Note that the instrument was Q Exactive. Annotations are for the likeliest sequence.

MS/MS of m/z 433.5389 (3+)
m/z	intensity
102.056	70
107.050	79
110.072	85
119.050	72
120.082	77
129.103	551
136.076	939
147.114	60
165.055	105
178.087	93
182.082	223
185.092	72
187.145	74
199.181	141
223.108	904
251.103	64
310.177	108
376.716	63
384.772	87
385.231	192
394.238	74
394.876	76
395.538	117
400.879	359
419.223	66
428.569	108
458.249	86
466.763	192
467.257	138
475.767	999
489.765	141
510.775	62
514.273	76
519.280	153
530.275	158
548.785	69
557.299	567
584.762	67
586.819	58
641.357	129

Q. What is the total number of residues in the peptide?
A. It has 9 residues.

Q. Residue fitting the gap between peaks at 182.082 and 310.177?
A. gap=128.095; residue=lysine (K); residue mass=128.095

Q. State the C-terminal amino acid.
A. Tyrosine (Y)

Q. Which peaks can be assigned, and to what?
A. y7-H3PO4++ = 475.767, imm(Y) = 136.076, a2 = 223.108, y8-H3PO4++ = 557.299, precursor-H3PO4+++ = 400.879, y1 = 182.082, y2 = 310.177, b2 = 251.103

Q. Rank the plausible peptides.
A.
  SYT(ph)IRC(cam)KKY: 99%

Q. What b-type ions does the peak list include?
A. b2.

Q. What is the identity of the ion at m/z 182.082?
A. m/z 182.082 is y1: the last residue (Y), charge 1+.

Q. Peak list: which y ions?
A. y1 and y2.

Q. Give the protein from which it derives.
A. Sperm protamine P1 (Prm1, P02319), residues 43 to 51.